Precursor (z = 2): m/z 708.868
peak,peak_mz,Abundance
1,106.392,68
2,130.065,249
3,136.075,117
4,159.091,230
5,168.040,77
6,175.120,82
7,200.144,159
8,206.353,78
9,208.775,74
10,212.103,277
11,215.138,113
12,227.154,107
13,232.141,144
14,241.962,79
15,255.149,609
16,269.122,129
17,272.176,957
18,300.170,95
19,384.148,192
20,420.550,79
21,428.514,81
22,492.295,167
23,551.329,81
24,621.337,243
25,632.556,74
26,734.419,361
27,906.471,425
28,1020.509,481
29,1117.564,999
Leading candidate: WLPNGDIEFIGR
Confidence: 99%
PTMs: none
Calculated mass: 1415.7197 Da
Intensity explained: 65%
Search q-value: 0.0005
Protein match: Surfactin synthase subunit 1 (srfAA, P27206)
Protein's organism: Bacillus subtilis
Observed mass: 1415.721 Da
Residues whose order the peaks leave open: W1-L2, G5-D6, F9-I10
Assignments: 175.120 y1, 232.141 y2, 492.295 y4, 621.337 y5, 734.419 y6, 906.471 y8, 1020.509 y9, 1117.564 y10, 300.170 b2, 272.176 a2, 212.103 PN internal, 159.091 immonium W

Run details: Sample species: Bacillus subtilis subsp. subtilis str. 168. The protease used was trypsin. The mass spectrometer used for acquisition was Q Exactive.